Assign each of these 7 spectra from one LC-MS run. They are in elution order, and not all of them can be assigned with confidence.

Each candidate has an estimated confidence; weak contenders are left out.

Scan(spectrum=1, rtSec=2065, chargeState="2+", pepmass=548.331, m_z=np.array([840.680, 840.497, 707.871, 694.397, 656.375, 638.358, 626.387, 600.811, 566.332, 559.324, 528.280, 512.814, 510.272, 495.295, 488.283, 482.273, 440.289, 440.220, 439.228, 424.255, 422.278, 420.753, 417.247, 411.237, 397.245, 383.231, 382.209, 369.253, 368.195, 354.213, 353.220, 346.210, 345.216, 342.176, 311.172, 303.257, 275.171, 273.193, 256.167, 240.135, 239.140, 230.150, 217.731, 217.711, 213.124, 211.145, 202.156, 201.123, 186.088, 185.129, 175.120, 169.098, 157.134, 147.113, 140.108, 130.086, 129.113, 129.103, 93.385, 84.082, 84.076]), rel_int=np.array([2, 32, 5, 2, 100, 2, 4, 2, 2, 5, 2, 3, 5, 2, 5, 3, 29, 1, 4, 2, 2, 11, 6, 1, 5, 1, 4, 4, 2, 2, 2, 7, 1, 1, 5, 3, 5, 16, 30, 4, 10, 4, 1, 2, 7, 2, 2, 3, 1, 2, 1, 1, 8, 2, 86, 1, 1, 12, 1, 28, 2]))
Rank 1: AK[+56.0262]K[+56.0262]PAAAAGAK
Confidence: 0.90
Explained peaks: K-NH3 immonium = 84.082 | y1-H2O = 129.103 | y1-NH3 = 130.086 | y1 = 147.113 | internal PA = 169.098 | y2-NH3 = 201.123 | b2-NH3 = 239.140 | internal PAA = 240.135 | b2 = 256.167 | y3 = 275.171 | internal PAAA = 311.172 | y4 = 346.210 | internal K[+56.0262]PA = 353.220 | internal K[+56.0262]K[+56.0262] = 369.253 | internal PAAAA = 382.209 | y5 = 417.247 | y9 2+ = 420.753 | b3-H2O = 422.278 | internal K[+56.0262]PAA = 424.255 | internal PAAAAG = 439.228 | b3 = 440.289 | y6 = 488.283 | y10 2+ = 512.814 | y7 = 559.324 | y8 = 656.375 | y9 = 840.497

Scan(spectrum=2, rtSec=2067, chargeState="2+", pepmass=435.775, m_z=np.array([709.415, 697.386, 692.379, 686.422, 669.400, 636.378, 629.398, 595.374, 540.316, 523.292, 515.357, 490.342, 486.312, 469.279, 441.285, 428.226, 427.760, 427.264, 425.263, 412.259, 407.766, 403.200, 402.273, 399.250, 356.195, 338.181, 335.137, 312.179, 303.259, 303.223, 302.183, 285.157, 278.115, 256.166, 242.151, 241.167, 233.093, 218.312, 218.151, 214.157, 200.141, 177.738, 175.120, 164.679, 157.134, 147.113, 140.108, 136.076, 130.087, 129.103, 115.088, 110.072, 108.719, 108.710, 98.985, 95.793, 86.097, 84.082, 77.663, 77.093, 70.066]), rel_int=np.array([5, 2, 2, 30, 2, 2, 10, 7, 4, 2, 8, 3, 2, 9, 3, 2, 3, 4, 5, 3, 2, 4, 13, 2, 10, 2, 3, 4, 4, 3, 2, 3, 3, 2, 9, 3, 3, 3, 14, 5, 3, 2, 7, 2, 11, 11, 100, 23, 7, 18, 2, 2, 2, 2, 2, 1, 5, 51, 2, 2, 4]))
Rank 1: K[+56.0262]GNLK[+56.0262]AK
Confidence: 0.80
Alternative assignments: [+56.0262]-KGNLK[+56.0262]AK 0.10
Same sequence; the site is what is uncertain.
Explained peaks (best match): K-NH3 immonium = 84.082 | L/I immonium = 86.097 | y1-H2O = 129.103 | y1-NH3 = 130.087 | y1 = 147.113 | a1 = 157.134 | y2-H2O = 200.141 | a2 = 214.157 | y2 = 218.151 | b2 = 242.151 | internal GNL = 285.157 | b3-H2O = 338.181 | b3 = 356.195 | y3 = 402.273 | internal NLK[+56.0262] = 412.259 | p-NH3 2+ = 427.264 | a4 = 441.285 | b4 = 469.279 | y4 = 515.357 | y5 = 629.398 | b5-NH3 = 636.378 | y6-NH3 = 669.400 | y6 = 686.422

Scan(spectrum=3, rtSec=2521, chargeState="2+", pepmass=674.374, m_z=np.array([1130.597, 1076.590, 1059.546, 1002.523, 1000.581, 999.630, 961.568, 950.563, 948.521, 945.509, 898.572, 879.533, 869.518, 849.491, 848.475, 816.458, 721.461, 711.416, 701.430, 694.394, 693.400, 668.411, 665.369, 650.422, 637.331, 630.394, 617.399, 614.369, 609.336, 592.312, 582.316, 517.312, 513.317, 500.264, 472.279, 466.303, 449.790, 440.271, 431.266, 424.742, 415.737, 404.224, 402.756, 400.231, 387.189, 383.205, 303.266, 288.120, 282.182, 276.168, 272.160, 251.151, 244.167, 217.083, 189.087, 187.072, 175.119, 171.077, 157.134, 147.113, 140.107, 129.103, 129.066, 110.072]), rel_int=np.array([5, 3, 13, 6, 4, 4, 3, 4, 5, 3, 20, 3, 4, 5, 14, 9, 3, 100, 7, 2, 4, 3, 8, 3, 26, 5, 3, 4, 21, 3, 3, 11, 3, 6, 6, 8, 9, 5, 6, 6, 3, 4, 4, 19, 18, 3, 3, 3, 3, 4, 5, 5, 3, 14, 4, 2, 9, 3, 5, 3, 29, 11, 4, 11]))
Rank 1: K[+56.0262]SDLHPTLPAGR
Confidence: 0.80
Alternative assignments: [+56.0262]-KSDLHPTLPAGR 0.05
Same sequence; the site is what is uncertain.
Explained peaks (best match): H immonium = 110.072 | internal AG = 129.066 | a1 = 157.134 | y1 = 175.119 | a2 = 244.167 | internal LH = 251.151 | b2 = 272.160 | internal LPA = 282.182 | y4-NH3 = 383.205 | b3 = 387.189 | y4 = 400.231 | y8-H2O 2+ = 415.737 | y8 2+ = 424.742 | y9-H2O 2+ = 472.279 | y5 = 513.317 | y11 2+ = 582.316 | a5 = 609.336 | y6 = 614.369 | b5 = 637.331 | p-H2O 2+ = 665.369 | y7-H2O = 693.400 | y7-NH3 = 694.394 | y7 = 711.416 | y8 = 848.475 | b8 = 948.521 | y9 = 961.568 | y10 = 1076.590

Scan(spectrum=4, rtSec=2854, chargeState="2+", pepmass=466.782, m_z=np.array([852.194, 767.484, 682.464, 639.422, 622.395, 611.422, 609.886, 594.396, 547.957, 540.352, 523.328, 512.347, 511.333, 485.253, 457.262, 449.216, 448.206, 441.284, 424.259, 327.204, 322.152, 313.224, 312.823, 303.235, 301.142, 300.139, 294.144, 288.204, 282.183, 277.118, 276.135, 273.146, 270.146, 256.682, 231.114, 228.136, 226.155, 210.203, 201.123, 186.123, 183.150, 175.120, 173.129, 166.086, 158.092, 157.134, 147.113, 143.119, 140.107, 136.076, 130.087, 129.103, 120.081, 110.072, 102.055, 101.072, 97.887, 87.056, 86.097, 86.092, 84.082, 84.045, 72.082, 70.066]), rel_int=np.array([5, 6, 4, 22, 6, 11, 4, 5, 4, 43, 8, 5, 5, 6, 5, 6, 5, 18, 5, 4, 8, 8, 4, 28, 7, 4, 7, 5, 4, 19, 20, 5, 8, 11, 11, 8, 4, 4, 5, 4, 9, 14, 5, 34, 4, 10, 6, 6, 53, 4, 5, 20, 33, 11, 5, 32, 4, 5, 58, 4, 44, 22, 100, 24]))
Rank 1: KK[+56.0262]QVVQF
Confidence: 0.85
Explained peaks: V immonium = 72.082 | Q-NH3 immonium = 84.045 | K-NH3 immonium = 84.082 | Q immonium = 101.072 | F immonium = 120.081 | y1 = 166.086 | y2-H2O = 276.135 | y2-NH3 = 277.118 | y2 = 294.144 | b2 = 313.224 | internal QVV = 327.204 | b3-NH3 = 424.259 | b3 = 441.284 | b4-NH3 = 523.328 | b4 = 540.352 | a5 = 611.422 | b5-NH3 = 622.395 | b5 = 639.422 | b6 = 767.484

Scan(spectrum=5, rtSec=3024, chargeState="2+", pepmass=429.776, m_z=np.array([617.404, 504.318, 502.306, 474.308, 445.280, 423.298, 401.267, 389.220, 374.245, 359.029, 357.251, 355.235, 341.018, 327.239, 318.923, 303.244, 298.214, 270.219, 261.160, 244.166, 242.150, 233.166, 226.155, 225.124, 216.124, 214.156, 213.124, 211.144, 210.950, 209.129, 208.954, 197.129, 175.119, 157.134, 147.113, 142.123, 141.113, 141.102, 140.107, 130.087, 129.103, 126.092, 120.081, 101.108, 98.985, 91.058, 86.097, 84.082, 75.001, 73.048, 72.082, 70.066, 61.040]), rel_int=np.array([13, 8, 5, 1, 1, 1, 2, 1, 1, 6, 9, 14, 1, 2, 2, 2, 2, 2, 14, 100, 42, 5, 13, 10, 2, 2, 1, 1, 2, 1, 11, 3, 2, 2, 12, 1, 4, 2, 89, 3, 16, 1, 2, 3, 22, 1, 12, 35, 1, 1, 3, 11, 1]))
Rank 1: GK[+56.0262]IFIPK
Confidence: 0.90
Explained peaks: P immonium = 70.066 | K-NH3 immonium = 84.082 | L/I immonium = 86.097 | K immonium = 101.108 | F immonium = 120.081 | y1-H2O = 129.103 | y1-NH3 = 130.087 | y1 = 147.113 | internal IP = 211.144 | a2 = 214.156 | b2-NH3 = 225.124 | y2-H2O = 226.155 | internal IF-CO = 233.166 | b2 = 242.150 | y2 = 244.166 | internal IF = 261.160 | internal K[+56.0262]I-CO = 270.219 | internal K[+56.0262]I = 298.214 | a3 = 327.239 | b3 = 355.235 | y3 = 357.251 | internal IFI = 374.245 | y6 2+ = 401.267 | internal K[+56.0262]IF = 445.280 | a4 = 474.308 | b4 = 502.306 | y4 = 504.318 | y5 = 617.404

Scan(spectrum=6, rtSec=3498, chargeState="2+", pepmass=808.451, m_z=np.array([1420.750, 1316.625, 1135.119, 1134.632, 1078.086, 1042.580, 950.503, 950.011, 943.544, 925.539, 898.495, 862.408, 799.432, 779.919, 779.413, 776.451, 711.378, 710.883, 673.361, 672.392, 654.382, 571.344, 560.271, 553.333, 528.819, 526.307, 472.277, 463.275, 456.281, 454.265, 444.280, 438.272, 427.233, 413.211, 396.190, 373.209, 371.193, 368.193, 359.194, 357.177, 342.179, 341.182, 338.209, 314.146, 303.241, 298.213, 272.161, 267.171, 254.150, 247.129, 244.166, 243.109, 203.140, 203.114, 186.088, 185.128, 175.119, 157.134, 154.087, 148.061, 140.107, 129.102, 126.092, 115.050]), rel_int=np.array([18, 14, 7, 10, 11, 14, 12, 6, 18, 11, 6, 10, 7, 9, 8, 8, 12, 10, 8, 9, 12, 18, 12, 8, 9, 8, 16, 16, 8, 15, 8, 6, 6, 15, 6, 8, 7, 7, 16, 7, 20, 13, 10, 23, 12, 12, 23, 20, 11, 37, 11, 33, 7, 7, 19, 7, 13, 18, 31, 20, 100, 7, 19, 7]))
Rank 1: K[+56.0262]SSLVTSK[+56.0262]LAGGQVE
Confidence: 0.70
Alternative assignments: [+56.0262]-KSSLVTSK[+56.0262]LAGGQVE 0.20
Same sequence; the site is what is uncertain.
Explained peaks (best match): y1 = 148.061 | a1 = 157.134 | internal AGG = 186.088 | internal GGQ = 243.109 | a2 = 244.166 | y2 = 247.129 | b2-H2O = 254.150 | b2 = 272.161 | internal AGGQ = 314.146 | b3-H2O = 341.182 | internal GGQV = 342.179 | y3-H2O = 357.177 | b3 = 359.194 | internal TSK[+56.0262] = 373.209 | a4 = 444.280 | b4-H2O = 454.265 | internal SK[+56.0262]LA = 456.281 | b8-H2O 2+ = 463.275 | b4 = 472.277 | b9 2+ = 528.819 | b5-H2O = 553.333 | y6 = 560.271 | b5 = 571.344 | b6-H2O = 654.382 | b6 = 672.392 | b8-H2O = 925.539 | b8 = 943.544

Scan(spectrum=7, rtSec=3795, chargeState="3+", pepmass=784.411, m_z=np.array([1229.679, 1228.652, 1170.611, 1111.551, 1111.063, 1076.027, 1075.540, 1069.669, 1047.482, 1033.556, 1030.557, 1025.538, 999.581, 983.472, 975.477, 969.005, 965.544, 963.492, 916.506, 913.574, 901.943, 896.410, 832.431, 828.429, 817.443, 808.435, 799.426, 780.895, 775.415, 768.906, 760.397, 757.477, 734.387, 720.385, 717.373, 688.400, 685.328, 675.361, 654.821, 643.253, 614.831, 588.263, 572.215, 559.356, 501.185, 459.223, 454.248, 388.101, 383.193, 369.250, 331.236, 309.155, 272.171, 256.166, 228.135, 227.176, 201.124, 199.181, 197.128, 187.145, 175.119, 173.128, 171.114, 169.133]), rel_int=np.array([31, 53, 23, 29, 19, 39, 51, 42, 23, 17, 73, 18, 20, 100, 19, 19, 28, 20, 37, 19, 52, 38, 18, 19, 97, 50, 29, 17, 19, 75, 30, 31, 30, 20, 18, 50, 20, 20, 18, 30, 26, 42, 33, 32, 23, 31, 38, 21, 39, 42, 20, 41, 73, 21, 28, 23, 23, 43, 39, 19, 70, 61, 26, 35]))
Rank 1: ILPVFDEPPNPTNVEESLK[+56.0262]R picked at isotope +1
Confidence: 0.85
Alternative assignments: ILPVFDEPPN[+0.9840]PTNVEESLK[+56.0262]R 0.05
The 1 Da shift has two readings: isotope or deamidation.
Explained peaks (best match): y1 = 175.119 | a2 = 199.181 | b2 = 227.176 | internal PPN = 309.155 | internal PVFD = 459.223 | y4 = 559.356 | internal PVFDE = 588.263 | y10 2+ = 614.831 | y5 = 688.400 | y12 2+ = 720.385 | y13-NH3 2+ = 760.397 | y13 2+ = 768.906 | y6-H2O = 799.426 | y6 = 817.443 | y7 = 916.506 | y8 = 1030.557 | y10 = 1228.652

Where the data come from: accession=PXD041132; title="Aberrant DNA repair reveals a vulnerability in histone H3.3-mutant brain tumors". The sample originates from Homo sapiens. The sample: strain: U2OS; material: cells (histone gel bands from total extract). Protein digestion was performed with trypsin. Tandem mass spectra were obtained on Q Exactive HF by means of HCD fragmentation.